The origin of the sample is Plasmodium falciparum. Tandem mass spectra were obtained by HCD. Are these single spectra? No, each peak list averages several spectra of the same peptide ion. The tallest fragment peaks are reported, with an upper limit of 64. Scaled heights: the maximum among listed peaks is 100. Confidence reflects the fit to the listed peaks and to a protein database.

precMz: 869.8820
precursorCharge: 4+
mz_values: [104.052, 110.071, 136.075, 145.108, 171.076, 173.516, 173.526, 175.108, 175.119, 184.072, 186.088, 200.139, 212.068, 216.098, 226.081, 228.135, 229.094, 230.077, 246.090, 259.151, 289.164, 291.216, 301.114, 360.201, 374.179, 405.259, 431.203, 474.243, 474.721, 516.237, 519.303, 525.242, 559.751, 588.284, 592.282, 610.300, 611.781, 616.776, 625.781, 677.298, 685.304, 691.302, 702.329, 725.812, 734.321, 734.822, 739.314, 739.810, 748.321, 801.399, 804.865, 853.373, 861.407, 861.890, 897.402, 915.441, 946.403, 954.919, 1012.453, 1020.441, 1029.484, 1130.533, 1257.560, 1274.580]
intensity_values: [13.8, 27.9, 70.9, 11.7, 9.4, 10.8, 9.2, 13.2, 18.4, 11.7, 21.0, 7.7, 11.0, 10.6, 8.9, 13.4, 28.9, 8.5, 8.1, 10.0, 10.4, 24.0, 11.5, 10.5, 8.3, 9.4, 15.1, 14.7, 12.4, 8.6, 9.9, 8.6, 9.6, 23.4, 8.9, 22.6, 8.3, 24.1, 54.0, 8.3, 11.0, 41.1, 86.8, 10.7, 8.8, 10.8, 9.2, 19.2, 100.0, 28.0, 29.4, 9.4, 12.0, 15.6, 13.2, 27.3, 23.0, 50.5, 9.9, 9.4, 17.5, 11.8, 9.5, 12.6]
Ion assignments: 104.052 [imm M] | 110.071 [imm H] | 136.075 [imm Y] | 145.108 [cleaved tag] | 175.119 [y1] | 186.088 [int(NA)] | 200.139 [int(NI-CO)] | 216.098 [int(TN)] | 228.135 [int(NI)] | 229.094 [int(NN)] | 246.090 [int(NM)] | 259.151 [b1] | 289.164 [y2] | 301.114 [int(NAD)] | 360.201 [y3] | 374.179 [b5++] | 431.203 [b6++] | 474.243 [y4] | 474.721 [b7++] | 516.237 [b8-H2O++] | 525.242 [b8++] | 559.751 [b9-H2O++] | 588.284 [y5] | 592.282 [b4-H2O] | 610.300 [b4] | 616.776 [b10-H2O++] | 625.781 [b10++] | 685.304 [y6-NH3] | 691.302 [b11++] | 702.329 [y6] | 739.314 [b12-H2O++] | 739.810 [b12-NH3++] | 748.321 [b12++] | 801.399 [y7] | 804.865 [b13++] | 853.373 [b14-NH3++] | 861.407 [b6] | 861.890 [b14++] | 897.402 [b15++] | 915.441 [y8] | 946.403 [b16-NH3++] | 954.919 [b16++] | 1012.453 [y9-NH3] | 1020.441 [b17++] | 1029.484 [y9] | 1130.533 [y10] | 1257.560 [y12-NH3] | 1274.580 [y12]
Possible sequences:
1) [iTRAQ4plex]-NSTYHNSTSNMNINADMYGSTNNVNNNANR (confident, 99%)
Mods: an iTRAQ 4-plex tag on the N-terminus; Chemical formula: C135[13C]3H214N47[15N]O54S2; Calculated mass: 3475.4987 Da; Intensity explained: 86%; Backbone bonds with an ion: 25 of 29